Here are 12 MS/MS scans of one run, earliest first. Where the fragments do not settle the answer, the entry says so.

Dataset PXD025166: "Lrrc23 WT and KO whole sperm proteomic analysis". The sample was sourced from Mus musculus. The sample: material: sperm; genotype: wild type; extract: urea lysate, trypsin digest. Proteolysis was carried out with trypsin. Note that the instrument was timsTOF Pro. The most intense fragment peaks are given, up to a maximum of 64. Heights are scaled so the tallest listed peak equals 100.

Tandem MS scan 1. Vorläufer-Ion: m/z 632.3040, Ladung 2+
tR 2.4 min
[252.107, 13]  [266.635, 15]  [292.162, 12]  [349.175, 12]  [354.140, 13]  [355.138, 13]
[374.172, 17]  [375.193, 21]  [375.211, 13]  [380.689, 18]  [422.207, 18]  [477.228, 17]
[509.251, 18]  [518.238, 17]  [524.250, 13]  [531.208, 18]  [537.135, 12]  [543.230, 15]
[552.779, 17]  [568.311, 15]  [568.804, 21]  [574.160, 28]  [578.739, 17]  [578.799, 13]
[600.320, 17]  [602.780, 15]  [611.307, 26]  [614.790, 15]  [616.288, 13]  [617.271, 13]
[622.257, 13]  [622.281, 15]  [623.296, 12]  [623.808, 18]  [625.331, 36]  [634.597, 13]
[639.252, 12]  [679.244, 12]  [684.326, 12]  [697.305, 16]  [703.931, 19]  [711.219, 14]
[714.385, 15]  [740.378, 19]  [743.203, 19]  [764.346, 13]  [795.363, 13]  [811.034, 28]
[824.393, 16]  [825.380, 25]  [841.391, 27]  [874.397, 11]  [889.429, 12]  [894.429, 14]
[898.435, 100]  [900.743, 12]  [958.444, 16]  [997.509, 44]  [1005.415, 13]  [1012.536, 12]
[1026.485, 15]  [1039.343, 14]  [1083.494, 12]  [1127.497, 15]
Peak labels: none
Candidate: unassigned
Neutral mass: 1262.593 Da

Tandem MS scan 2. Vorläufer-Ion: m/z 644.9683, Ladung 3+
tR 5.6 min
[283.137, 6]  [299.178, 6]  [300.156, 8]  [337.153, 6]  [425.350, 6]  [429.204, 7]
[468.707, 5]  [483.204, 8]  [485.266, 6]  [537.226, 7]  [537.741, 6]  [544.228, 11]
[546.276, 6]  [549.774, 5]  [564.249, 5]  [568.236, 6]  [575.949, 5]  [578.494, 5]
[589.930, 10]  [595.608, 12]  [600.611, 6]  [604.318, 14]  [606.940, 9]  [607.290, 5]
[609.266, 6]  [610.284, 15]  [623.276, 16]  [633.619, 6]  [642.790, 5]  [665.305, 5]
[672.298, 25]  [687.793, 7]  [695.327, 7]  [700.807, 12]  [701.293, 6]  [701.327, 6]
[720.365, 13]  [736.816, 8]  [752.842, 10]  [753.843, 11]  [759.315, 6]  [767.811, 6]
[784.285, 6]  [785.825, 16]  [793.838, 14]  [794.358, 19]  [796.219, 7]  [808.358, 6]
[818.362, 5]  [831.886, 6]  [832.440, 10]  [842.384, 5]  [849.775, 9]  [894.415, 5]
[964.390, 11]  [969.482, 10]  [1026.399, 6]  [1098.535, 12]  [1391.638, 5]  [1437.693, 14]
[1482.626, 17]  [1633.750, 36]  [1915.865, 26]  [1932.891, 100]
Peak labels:
  604.318 y6
  832.440 y8 +LD
  969.482 y9 +H
  1098.535 y10 +E
  549.774 y10²⁺
  695.327 y12²⁺ +QY
  752.842 y13²⁺ +D
  1633.750 y14 +E
  429.204 b3 +(cam)-NKE
  544.228 b4 +D
  672.298 b5 +Q
  964.390 b7 +YE
  700.807 b11²⁺
  793.838 b13²⁺ +AD
  808.358 y14-H2O²⁺
  283.137 b2-NH3
  1932.891 parent
  300.156 LDA internal
Candidate: (cam)-NKEDQYEHLDAADVTK
ID confidence: more likely than not, 65%
Other contenders: NK(cam)EDQYEHLDAADVTK - less likely, 10%
The fragments leave the site open.
Neutral mass: 1931.883 Da

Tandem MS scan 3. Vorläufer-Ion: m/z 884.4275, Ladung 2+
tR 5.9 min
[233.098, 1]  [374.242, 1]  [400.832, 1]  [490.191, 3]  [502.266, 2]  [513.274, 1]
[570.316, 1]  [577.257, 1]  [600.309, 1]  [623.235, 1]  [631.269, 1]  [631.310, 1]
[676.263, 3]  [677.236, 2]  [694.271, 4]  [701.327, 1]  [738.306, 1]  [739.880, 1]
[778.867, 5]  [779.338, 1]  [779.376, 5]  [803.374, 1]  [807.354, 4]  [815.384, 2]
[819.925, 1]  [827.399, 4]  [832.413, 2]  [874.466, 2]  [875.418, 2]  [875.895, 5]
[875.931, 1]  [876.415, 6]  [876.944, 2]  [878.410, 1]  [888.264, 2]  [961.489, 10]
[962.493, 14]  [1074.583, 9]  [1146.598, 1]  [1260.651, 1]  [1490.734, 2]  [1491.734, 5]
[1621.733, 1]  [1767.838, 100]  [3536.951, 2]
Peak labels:
  874.466 y7
  961.489 y8 +S
  1074.583 y9 +I
  1260.651 y11 +DA
  1490.734 y13 +TE
  827.399 y14²⁺ +Y
  623.235 b5
  694.271 b6 +A
  807.354 b7 +I
  1621.733 b14
  490.191 b4-H2O
  676.263 b6-H2O
  677.236 b6-NH3
  875.418 parent-H2O²⁺
  1767.838 parent
Candidate: NYTEDAISNDKE(cam)AIK
ID confidence: less likely, 25%
Other contenders: NYTEDAISND(cam)KEAIK - less likely, 25%; NYTEDAISNDK(cam)EAIK - less likely, 20%
The fragments leave the site open.
Neutral mass: 1766.840 Da

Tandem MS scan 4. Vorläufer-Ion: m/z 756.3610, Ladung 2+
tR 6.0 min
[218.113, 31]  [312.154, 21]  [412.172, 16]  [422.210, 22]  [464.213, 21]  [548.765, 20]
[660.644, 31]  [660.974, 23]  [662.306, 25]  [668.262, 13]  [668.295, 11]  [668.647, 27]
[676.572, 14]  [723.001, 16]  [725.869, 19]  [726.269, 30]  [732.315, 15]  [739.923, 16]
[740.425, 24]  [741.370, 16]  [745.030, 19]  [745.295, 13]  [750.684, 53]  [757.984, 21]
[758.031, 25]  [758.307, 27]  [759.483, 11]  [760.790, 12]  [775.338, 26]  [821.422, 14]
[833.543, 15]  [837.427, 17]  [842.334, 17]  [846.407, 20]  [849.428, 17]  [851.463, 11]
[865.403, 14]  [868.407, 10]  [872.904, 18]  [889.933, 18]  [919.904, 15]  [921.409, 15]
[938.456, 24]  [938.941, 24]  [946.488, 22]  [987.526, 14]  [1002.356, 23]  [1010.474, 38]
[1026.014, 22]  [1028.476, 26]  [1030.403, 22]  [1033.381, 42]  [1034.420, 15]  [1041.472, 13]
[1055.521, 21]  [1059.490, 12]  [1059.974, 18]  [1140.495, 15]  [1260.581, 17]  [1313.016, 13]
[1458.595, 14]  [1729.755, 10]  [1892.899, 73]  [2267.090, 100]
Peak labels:
  662.306 y6
  849.428 b9
  946.488 b10 +P
  218.113 a3
  821.422 a9
Candidate: ASSRVSGGFPEDSSK at M+1
ID confidence: about even, 40%
Other contenders: n/a
Neutral mass: 1510.707 Da (M+1 peak)

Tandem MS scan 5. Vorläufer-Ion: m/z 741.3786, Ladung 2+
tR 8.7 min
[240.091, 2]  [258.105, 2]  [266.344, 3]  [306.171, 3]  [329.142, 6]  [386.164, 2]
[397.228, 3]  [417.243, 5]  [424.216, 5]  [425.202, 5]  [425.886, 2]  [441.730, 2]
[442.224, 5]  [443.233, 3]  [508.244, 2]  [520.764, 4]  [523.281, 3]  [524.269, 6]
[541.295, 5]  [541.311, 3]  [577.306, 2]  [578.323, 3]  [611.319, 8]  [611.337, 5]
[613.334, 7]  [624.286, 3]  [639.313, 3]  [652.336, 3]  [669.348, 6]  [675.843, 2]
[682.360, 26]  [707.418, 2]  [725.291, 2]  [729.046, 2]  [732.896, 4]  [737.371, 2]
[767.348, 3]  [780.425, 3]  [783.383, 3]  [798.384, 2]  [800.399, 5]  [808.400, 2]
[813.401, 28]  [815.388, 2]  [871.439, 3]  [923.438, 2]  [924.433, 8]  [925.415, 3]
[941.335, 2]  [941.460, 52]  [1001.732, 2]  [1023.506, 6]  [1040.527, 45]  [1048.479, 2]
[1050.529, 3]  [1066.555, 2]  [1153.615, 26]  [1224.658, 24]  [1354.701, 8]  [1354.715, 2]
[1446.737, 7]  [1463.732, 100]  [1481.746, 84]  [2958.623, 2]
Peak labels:
  417.243 y3 +LER
  611.319 y4 +H(cam)
  682.360 y5 +A
  813.401 y6 +M
  941.460 y7 +Q
  1040.527 y8 +V
  520.764 y8²⁺
  1153.615 y9 +L
  577.306 y9²⁺
  1224.658 y10 +A
  258.105 b2 +QE
  329.142 b3 +A
  442.224 b4 +L
  541.295 b5 +V
  669.348 b6 +Q
  800.399 b7 +M
  871.439 b8 +A
  923.438 y7-H2O
  924.433 y7-NH3
  1023.506 y8-NH3
  424.216 b4-H2O
  425.202 b4-NH3
  523.281 b5-H2O
  524.269 b5-NH3
  652.336 b6-NH3
  783.383 b7-NH3
  1048.479 b9-NH3
  1481.746 parent
Candidate: QEALVQMAH(cam)LER
ID confidence: more likely than not, 75%
Other contenders: n/a
Neutral mass: 1480.743 Da

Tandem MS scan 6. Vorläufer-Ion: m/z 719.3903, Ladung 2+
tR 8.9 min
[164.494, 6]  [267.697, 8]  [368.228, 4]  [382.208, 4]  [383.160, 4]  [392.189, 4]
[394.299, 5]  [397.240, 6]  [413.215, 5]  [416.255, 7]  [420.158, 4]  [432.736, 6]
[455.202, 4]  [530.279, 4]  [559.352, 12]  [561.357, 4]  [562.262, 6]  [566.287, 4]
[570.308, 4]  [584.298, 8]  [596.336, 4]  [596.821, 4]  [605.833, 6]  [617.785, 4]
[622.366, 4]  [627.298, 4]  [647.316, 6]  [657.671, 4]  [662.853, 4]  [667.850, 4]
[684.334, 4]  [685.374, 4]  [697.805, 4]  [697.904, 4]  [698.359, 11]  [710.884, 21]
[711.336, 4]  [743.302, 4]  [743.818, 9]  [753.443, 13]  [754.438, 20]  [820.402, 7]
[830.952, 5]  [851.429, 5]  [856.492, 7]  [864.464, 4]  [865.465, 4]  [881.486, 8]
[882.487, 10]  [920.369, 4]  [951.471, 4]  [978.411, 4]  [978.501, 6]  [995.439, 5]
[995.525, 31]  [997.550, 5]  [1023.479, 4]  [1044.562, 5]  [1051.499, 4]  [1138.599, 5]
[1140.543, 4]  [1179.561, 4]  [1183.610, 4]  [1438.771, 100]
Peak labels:
  559.352 y5
  753.443 y7 +GH
  881.486 y8 +Q
  995.525 y9 +N
  662.853 y12²⁺ +DTI
  1051.499 b10
  864.464 y8-NH3
  432.736 y8-NH3²⁺
  978.501 y9-NH3
  596.336 y11-H2O²⁺
  596.821 y11-NH3²⁺
  710.884 parent-NH3²⁺
  865.465 y8-NH3+i
Candidate: LDTINQGHATVIR
ID confidence: almost certain, 99%
Other contenders: n/a
Calculated mass: 1436.7736 Da; Neutral mass: 1436.766 Da; Peptide ends: one end was not made by the enzyme

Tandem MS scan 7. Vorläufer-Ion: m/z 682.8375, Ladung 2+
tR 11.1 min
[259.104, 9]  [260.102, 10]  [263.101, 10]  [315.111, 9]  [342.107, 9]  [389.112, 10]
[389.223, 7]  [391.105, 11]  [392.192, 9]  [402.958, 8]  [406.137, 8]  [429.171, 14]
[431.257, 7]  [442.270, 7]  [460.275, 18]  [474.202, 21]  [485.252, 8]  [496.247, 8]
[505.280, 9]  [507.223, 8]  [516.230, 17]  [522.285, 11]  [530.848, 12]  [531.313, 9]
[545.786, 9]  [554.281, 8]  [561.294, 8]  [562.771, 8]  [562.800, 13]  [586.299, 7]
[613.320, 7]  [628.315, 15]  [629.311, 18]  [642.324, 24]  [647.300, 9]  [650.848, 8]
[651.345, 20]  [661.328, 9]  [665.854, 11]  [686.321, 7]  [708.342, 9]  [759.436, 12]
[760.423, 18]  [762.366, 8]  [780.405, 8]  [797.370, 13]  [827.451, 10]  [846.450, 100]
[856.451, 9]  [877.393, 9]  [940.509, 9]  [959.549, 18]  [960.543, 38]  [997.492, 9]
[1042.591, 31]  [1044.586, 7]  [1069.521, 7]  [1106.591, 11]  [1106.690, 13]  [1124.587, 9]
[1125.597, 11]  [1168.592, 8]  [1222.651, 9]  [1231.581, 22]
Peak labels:
  460.275 y4
  531.313 y5 +A
  759.436 y7 +DL
  846.450 y8 +S
  959.549 y9 +I
  1106.591 y10 +M(ox)
  259.104 b2 +(cam)-SN
  406.137 b3 +M(ox)
  442.270 y4-H2O
  389.112 b3-NH3
Candidate: (cam)-SNM(ox)ISDLAELAK
ID confidence: about even, 60%
Other contenders: n/a
Neutral mass: 1363.660 Da

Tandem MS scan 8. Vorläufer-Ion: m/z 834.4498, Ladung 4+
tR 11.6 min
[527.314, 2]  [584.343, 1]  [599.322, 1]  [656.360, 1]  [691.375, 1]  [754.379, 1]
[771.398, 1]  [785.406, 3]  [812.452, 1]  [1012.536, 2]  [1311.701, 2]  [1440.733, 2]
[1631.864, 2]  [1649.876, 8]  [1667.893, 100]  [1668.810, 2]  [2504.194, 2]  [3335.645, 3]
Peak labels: none
Candidate: not identified
Neutral mass: 3333.770 Da

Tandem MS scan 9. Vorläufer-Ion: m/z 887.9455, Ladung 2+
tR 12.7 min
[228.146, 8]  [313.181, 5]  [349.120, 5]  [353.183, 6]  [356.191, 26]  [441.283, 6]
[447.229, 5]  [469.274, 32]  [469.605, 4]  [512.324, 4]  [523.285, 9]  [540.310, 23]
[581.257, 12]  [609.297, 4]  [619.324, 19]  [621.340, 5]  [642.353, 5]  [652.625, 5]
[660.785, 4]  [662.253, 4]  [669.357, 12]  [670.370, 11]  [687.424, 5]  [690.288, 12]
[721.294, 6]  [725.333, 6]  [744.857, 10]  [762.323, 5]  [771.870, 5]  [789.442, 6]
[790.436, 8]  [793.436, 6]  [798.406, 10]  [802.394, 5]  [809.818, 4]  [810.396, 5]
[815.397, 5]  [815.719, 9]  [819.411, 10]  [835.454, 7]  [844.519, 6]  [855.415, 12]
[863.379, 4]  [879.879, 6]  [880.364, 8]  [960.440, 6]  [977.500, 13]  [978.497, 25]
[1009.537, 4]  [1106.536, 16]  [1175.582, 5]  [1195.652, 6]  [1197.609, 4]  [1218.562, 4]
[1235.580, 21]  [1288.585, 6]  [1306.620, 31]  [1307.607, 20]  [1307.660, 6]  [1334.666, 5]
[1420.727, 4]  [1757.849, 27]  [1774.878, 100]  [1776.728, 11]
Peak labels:
  619.324 y5
  789.442 y7 +GL
  977.500 y9 +GM
  1106.536 y10 +E
  1235.580 y11 +E
  1306.620 y12 +A
  356.191 b4
  469.274 b5 +L
  540.310 b6 +A
  669.357 b7 +E
  798.406 b8 +E
  855.415 b9 +G
  1218.562 y11-NH3
  609.297 y11-H2O²⁺
  1288.585 y12-H2O
  441.283 a5
  1774.878 parent
Candidate: (cam)-VAGALAEEGMGLEEITK
ID confidence: more likely than not, 70%
Other contenders: n/a
Neutral mass: 1773.876 Da

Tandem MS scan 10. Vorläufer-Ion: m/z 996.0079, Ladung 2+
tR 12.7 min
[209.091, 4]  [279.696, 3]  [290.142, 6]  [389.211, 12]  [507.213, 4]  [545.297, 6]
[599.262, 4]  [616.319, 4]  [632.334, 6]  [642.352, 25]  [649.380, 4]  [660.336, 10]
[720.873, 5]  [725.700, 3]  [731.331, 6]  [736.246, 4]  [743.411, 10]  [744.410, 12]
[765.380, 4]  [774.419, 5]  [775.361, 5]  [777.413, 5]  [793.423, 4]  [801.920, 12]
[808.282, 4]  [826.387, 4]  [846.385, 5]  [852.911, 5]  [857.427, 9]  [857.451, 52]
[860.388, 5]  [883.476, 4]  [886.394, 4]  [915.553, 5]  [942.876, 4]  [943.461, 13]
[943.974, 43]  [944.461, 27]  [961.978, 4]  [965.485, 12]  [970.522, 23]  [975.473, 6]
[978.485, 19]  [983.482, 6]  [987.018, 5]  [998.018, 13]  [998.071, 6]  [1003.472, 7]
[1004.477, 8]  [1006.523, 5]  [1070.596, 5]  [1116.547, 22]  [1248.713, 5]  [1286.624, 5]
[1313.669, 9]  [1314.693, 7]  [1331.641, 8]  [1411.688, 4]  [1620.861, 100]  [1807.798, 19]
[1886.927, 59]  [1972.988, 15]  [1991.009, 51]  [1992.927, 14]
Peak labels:
  290.142 y2 +DR
  389.211 y3 +V
  545.297 y5 +GV
  642.352 y6 +P
  743.411 y7 +T
  857.451 y8 +N
  970.522 y9 +I
  1313.669 y12 +DEV
  1620.861 y15 +PPI
  801.920 y15-H2O²⁺
  660.336 b6-H2O
  775.361 b7-H2O
  1003.472 b9-H2O
  1116.547 b10-H2O
  1331.641 b12-H2O
  987.018 parent-H2O²⁺
  1004.477 b9-H2O+i
Candidate: (cam)-EPSPPIDEVINTPGVVDR
ID confidence: about even, 40%
Other contenders: E(cam)PSPPIDEVINTPGVVDR - less likely, 5%
The fragments leave the site open.
Neutral mass: 1990.001 Da

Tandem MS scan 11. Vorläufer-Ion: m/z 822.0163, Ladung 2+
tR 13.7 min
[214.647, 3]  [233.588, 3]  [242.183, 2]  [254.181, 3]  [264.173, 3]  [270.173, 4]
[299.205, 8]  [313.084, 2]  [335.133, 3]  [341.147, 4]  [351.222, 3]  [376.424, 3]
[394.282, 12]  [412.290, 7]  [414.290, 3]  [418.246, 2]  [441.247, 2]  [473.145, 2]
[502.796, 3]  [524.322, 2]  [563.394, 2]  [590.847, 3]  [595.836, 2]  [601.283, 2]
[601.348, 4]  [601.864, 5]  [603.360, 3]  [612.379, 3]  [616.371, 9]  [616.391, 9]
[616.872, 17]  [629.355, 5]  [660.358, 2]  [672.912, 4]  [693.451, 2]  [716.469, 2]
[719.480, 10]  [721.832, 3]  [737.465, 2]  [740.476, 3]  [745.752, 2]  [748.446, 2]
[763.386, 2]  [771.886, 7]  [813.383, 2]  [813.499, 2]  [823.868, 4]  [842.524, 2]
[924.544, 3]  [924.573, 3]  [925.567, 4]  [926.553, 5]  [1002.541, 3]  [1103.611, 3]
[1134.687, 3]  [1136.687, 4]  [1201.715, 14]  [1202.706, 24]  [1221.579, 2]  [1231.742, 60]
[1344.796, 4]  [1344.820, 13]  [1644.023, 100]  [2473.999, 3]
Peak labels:
  629.355 y6
  924.544 y9 +PVV
  1134.687 y11 +PI
  1231.742 y12 +P
  616.371 y12²⁺
  1344.820 y13 +L
  672.912 y13²⁺
  299.205 b2 +(cam)-LK
  412.290 b3 +L
  719.480 b6 +PPI
  394.282 b3-H2O
  813.499 parent-NH3²⁺
Candidate: (cam)-LKLPPIPVVPVSAQK
ID confidence: less likely, 35%
Other contenders: n/a
Neutral mass: 1642.018 Da

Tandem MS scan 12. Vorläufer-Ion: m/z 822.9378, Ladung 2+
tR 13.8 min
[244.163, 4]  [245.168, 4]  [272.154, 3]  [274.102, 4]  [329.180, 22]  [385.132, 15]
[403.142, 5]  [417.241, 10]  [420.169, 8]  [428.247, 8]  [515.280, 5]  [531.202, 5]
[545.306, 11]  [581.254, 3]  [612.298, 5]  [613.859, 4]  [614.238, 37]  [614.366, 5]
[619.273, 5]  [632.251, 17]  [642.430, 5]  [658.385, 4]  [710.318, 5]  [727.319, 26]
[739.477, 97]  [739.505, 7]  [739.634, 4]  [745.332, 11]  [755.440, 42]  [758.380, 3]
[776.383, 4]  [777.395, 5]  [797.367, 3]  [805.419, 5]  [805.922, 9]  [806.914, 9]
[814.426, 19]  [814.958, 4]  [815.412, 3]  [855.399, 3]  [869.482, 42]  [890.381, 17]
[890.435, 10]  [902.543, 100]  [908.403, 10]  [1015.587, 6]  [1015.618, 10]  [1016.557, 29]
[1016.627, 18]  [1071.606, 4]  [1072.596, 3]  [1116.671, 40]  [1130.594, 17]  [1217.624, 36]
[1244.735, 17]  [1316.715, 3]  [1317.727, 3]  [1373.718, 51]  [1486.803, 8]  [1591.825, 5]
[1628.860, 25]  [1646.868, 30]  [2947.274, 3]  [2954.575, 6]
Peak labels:
  417.241 y3 +IER
  545.306 y4 +Q
  658.385 y5 +L
  755.440 y6 +P
  869.482 y7 +N
  1016.557 y8 +F
  1130.594 y9 +N
  1217.624 y10 +S
  1316.715 y11 +V
  1373.718 y12 +G
  1486.803 y13 +I
  329.180 b3 +(cam)-TIG
  428.247 b4 +V
  515.280 b5 +S
  776.383 b7 +NF
  890.435 b8 +N
  612.298 b6-NH3
  758.380 b7-H2O
  244.163 a2
  814.426 parent-NH3²⁺
  1317.727 y11+i
Candidate: (cam)-TIGVSNFNPLQIER
ID confidence: more likely than not, 80%
Other contenders: n/a
Neutral mass: 1643.861 Da